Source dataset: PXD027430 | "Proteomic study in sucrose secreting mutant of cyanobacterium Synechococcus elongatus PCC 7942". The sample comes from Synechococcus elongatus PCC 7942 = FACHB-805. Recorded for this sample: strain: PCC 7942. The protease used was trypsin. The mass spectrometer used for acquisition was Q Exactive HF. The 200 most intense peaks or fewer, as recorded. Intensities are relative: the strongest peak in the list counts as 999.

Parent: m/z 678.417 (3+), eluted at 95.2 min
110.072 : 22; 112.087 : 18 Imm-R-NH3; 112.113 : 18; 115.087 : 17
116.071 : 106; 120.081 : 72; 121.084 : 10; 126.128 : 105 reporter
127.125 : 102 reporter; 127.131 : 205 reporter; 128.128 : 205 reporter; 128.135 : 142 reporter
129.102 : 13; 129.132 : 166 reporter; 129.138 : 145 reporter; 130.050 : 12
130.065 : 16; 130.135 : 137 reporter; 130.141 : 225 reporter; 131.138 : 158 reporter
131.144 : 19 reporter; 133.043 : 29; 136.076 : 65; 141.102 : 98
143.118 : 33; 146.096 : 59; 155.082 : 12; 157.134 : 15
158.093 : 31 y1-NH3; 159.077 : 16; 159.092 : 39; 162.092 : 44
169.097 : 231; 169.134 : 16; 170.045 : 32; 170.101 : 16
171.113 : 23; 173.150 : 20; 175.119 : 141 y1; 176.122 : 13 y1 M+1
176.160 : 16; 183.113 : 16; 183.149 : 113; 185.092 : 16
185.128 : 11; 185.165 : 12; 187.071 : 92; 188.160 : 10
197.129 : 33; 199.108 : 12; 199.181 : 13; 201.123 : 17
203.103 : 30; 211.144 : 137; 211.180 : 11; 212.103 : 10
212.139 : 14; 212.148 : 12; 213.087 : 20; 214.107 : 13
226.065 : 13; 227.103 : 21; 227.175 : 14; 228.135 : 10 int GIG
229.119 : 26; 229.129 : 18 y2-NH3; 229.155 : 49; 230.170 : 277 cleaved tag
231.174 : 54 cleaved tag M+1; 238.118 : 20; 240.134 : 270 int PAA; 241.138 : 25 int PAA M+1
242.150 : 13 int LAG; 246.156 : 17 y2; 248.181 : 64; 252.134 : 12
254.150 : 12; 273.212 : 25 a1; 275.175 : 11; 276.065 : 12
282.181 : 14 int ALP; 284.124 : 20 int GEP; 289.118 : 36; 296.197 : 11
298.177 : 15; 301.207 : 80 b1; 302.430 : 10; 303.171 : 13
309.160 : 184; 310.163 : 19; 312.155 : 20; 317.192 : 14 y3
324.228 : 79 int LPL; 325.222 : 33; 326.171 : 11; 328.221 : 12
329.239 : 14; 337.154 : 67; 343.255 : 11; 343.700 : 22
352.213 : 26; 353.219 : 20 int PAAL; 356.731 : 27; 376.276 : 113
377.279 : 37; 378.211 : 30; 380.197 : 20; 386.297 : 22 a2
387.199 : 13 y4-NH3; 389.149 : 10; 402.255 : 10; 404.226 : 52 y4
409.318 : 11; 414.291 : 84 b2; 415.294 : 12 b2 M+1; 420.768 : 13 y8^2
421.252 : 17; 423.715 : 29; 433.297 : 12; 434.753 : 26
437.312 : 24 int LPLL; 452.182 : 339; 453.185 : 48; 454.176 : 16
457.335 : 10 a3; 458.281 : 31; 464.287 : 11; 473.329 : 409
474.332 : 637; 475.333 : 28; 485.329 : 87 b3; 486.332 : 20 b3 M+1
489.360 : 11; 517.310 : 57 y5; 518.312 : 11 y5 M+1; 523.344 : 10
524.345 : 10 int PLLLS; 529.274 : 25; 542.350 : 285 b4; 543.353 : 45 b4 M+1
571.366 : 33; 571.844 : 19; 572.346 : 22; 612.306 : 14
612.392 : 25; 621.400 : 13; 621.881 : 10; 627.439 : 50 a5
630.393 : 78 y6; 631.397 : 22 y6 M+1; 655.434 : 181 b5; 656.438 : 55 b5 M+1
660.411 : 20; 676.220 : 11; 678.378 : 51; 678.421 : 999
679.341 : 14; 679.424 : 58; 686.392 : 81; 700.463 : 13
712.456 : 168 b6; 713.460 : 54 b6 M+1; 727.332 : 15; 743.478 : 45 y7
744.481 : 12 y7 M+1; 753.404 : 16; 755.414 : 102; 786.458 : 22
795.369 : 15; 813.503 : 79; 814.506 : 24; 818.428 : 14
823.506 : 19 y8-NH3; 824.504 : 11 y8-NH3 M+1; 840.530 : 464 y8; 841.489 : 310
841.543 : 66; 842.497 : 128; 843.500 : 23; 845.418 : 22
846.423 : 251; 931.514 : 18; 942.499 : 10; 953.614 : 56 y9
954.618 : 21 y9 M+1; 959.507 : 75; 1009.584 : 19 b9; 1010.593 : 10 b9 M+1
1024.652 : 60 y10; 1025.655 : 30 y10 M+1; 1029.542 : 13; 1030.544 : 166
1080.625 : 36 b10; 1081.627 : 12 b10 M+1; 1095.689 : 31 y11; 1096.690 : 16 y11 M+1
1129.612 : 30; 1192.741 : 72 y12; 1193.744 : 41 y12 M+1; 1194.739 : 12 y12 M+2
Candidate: (+229.16)-ALAGIGEPAALPLLLSAAR
Confidence in the match: secure
Molecular formula: C90[13C]4H162N23[15N]O25 | Calculated monoisotopic mass: 2032.2248 Da | Explained intensity: 42% | Cleavages seen: 18 of 18 | Precursor neutral mass: 2032.229 Da
Probably co-isolated: (+229.16)-VEIDC(+57.02)IAVLP, 2+, precursor 679.38. Ions: 116.07 = y1, 229.16 = y2, 328.22 = y3, 458.28 = b2, 571.37 = b3, 686.39 = b4, 846.42 = b5, 959.51 = b6, 1030.54 = b7, 1129.61 = b8